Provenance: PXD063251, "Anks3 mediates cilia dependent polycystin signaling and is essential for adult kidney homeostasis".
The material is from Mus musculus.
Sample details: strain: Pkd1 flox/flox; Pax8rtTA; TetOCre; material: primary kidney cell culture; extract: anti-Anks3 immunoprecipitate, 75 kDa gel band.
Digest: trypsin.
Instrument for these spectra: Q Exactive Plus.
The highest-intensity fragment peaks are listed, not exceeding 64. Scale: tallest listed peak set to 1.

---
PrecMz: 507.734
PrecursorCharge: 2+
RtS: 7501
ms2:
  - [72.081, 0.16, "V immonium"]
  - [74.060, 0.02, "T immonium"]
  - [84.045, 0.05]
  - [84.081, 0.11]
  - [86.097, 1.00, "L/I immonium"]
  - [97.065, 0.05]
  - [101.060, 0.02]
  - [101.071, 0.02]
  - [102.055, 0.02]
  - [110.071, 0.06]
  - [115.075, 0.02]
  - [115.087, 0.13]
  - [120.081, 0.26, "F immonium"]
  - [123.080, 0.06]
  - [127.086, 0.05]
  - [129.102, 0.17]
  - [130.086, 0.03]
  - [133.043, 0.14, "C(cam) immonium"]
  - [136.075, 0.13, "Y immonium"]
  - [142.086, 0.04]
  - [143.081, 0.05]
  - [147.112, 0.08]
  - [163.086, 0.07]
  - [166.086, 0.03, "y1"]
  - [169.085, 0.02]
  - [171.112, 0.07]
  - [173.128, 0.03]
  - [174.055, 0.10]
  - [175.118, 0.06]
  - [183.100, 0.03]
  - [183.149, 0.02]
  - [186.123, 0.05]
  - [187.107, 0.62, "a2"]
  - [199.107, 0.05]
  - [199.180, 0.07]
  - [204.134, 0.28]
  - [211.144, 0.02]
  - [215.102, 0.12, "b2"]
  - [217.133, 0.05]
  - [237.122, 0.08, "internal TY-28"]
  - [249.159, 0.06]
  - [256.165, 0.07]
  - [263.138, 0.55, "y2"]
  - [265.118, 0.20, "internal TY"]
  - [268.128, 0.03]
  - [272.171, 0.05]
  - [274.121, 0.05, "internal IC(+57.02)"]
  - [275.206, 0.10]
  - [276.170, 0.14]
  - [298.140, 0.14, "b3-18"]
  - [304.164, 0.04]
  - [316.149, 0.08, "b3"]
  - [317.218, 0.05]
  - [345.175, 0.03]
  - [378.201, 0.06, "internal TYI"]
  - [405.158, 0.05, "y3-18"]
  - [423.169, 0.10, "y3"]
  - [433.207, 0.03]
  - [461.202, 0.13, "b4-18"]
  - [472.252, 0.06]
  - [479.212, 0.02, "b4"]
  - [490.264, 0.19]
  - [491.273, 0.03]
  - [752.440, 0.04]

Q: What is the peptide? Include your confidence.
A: DVTYIC(+57.02)PF
Match probability: 99%

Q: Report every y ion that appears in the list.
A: y1, y2 and y3.

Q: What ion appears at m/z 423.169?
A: The peak at m/z 423.169 is the ion y3, which here means the last 3 residues (CPF), charge 1+.

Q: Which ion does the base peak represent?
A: The peak at m/z 86.097 is L/I immonium: the immonium ion of leucine or isoleucine.

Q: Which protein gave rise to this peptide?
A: Phosphatidylinositol-3,5-bisphosphate 3-phosphatase MTMR2 (Mtmr2, Q9Z2D1), residues 90 to 97.